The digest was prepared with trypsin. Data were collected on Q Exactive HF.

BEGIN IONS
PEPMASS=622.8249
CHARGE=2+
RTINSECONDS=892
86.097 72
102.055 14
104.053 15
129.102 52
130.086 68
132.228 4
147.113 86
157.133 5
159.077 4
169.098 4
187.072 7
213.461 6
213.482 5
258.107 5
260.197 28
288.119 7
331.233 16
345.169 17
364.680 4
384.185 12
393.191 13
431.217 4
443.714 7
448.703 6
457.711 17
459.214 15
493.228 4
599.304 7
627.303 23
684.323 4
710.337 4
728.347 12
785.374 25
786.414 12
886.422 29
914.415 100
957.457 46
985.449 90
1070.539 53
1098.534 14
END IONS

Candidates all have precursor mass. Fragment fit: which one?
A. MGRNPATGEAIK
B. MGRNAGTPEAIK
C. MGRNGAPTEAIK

Option A. Matches among the b and y ions: 15 for A, 12 for B and 13 for C.

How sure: 99%
Matched peaks: 147.113 = y1 | 260.197 = y2 | 331.233 = y3 | 345.169 = b3 | 459.214 = b4 | 627.303 = b6 | 728.347 = b7 | 364.680 = b7++ | 785.374 = b8 | 393.191 = b8++ | 914.415 = b9 | 457.711 = b9++ | 985.449 = b10 | 493.228 = b10++ | 1098.534 = b11 | 129.102 = y1-H2O | 130.086 = y1-NH3 | 710.337 = b7-H2O | 384.185 = b8-H2O++ | 448.703 = b9-H2O++ | 431.217 = a4 | 599.304 = a6 | 886.422 = a9 | 957.457 = a10 | 1070.539 = a11 | 159.077 = int(TG) | 169.098 = int(PA) | 187.072 = int(GE) | 258.107 = int(GEA) | 288.119 = int(TGE) | 86.097 = imm(L/I) | 102.055 = imm(E) | 104.053 = imm(M)